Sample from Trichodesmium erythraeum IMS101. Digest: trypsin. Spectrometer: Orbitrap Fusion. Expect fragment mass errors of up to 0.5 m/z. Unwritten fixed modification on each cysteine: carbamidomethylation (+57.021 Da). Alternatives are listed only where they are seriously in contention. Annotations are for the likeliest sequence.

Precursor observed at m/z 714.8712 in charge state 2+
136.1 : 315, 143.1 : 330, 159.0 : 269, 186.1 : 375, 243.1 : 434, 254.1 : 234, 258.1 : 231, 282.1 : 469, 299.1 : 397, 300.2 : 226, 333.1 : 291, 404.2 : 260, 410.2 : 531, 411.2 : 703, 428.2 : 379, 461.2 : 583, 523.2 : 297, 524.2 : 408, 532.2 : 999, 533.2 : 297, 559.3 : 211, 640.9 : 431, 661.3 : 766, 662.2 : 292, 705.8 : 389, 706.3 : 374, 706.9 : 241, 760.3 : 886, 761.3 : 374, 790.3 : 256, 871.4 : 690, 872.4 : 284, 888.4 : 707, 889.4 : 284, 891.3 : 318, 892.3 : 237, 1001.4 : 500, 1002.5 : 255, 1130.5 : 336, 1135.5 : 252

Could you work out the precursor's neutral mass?
The calculation (m/z − 1.00728) × 2 returns 1427.728 Da.

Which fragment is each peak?
333.1 y3 +GEK
404.2 y4 +A
461.2 y5 +G
532.2 y6 +A
661.3 y7 +E
760.3 y8 +V
888.4 y9 +Q
1001.4 y10 +I
1130.5 y11 +E
186.1 b2 +QG
299.1 b3 +L
428.2 b4 +E
258.1 y2-H2O
282.1 b3-NH3
410.2 b4-H2O
411.2 b4-NH3
523.2 b5-H2O
524.2 b5-NH3
1135.5 b12-H2O
705.8 precursor-H2O^2
533.2 y6 isotope
662.2 y7 isotope
761.3 y8 isotope
889.4 y9 isotope
1002.5 y10 isotope

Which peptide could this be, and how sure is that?
QGLEIQVEAGAGEK (99%)

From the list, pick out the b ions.
b2, b3 and b4.